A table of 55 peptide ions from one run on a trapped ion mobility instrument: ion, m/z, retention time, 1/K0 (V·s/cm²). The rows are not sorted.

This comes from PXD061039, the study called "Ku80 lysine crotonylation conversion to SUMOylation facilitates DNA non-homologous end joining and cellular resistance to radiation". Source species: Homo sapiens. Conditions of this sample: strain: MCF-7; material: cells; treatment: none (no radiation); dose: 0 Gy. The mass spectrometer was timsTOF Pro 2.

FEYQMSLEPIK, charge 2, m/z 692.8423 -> 1/K0 0.996, RT 49.1 min
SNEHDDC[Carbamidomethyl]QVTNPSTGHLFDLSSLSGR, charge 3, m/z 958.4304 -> 1/K0 1.023, RT 47.2 min
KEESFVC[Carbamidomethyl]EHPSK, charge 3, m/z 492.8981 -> 1/K0 0.782, RT 5.2 min
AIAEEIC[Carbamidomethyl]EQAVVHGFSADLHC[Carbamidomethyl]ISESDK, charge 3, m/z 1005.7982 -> 1/K0 1.206, RT 60.3 min
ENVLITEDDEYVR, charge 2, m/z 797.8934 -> 1/K0 1.080, RT 38.3 min
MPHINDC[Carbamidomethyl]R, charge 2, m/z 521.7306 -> 1/K0 0.857, RT 6.2 min
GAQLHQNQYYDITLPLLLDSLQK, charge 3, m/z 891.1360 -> 1/K0 1.007, RT 79.2 min
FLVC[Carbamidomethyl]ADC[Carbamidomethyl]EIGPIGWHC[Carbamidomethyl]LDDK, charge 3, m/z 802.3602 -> 1/K0 0.974, RT 64.0 min
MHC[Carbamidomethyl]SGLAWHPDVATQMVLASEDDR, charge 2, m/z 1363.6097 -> 1/K0 1.345, RT 50.7 min
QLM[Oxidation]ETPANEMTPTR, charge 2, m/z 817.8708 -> 1/K0 1.037, RT 17.4 min
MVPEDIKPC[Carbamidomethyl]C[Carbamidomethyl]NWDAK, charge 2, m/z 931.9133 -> 1/K0 1.148, RT 29.3 min
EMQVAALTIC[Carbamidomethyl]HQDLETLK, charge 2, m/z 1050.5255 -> 1/K0 1.327, RT 49.9 min
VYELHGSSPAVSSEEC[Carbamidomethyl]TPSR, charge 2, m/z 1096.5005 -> 1/K0 1.208, RT 16.7 min
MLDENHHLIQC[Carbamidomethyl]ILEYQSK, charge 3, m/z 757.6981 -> 1/K0 0.939, RT 48.9 min
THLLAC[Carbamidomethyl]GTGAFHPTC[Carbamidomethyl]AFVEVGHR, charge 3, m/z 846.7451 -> 1/K0 1.065, RT 36.1 min
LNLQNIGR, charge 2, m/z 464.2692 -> 1/K0 0.815, RT 22.3 min
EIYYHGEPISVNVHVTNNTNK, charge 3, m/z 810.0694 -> 1/K0 1.030, RT 30.2 min
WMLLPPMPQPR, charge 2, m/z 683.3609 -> 1/K0 0.973, RT 68.7 min
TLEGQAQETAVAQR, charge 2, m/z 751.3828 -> 1/K0 1.004, RT 12.5 min
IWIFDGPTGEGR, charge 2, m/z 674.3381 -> 1/K0 0.976, RT 55.0 min
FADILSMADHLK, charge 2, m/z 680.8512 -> 1/K0 1.036, RT 56.7 min
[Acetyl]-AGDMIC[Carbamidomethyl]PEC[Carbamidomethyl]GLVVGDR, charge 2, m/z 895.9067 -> 1/K0 1.084, RT 49.8 min
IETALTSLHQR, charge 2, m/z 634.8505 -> 1/K0 0.996, RT 14.9 min
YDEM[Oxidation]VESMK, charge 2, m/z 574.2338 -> 1/K0 0.893, RT 9.6 min
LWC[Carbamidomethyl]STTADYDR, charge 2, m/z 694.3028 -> 1/K0 0.980, RT 20.9 min
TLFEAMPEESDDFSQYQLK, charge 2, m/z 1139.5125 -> 1/K0 1.258, RT 64.5 min
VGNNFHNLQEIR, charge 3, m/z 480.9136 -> 1/K0 0.783, RT 17.1 min
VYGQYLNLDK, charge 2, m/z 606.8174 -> 1/K0 0.940, RT 29.9 min
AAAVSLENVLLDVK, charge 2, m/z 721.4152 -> 1/K0 1.057, RT 68.4 min
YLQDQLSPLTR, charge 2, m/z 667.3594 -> 1/K0 0.985, RT 35.6 min
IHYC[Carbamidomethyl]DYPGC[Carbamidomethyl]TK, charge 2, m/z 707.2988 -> 1/K0 0.997, RT 8.5 min
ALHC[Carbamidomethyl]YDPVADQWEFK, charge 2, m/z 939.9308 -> 1/K0 1.146, RT 42.8 min
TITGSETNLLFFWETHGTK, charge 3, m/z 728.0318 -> 1/K0 0.965, RT 69.3 min
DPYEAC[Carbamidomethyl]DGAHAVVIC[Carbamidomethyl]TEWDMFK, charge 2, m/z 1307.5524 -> 1/K0 1.350, RT 67.4 min
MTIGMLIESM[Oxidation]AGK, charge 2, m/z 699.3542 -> 1/K0 1.007, RT 65.9 min
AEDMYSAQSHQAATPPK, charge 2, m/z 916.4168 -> 1/K0 1.208, RT 8.1 min
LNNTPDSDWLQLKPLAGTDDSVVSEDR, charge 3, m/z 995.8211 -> 1/K0 1.060, RT 62.9 min
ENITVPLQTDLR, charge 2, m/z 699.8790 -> 1/K0 1.000, RT 54.3 min
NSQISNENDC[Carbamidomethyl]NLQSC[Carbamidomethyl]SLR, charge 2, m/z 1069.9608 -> 1/K0 1.166, RT 17.9 min
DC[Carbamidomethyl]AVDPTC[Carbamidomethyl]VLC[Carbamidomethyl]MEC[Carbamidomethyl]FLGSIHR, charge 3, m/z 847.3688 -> 1/K0 1.043, RT 78.5 min
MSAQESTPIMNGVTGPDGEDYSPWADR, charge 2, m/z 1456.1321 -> 1/K0 1.343, RT 57.9 min
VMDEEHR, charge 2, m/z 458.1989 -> 1/K0 0.790, RT 7.8 min
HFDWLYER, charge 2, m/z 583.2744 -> 1/K0 0.924, RT 34.2 min
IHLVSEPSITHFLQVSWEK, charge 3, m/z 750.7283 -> 1/K0 0.926, RT 64.3 min
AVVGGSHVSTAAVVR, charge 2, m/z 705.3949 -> 1/K0 1.050, RT 11.3 min
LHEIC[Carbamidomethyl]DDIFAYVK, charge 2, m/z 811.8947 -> 1/K0 1.111, RT 55.2 min
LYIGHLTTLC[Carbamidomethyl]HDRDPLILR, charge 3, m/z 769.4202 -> 1/K0 1.014, RT 45.7 min
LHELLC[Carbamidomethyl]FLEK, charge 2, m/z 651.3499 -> 1/K0 0.978, RT 48.4 min
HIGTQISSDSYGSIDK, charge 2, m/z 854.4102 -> 1/K0 1.090, RT 18.3 min
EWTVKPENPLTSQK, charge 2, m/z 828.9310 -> 1/K0 1.078, RT 30.7 min
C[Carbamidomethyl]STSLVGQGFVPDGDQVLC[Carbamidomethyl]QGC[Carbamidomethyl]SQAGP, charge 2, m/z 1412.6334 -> 1/K0 1.350, RT 65.2 min
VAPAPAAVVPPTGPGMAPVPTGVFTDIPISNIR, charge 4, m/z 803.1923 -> 1/K0 1.096, RT 81.5 min
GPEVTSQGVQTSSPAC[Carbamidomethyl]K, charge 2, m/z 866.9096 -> 1/K0 1.063, RT 10.6 min
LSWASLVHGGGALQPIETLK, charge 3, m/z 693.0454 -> 1/K0 0.895, RT 67.7 min
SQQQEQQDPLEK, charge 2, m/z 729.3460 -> 1/K0 0.995, RT 7.3 min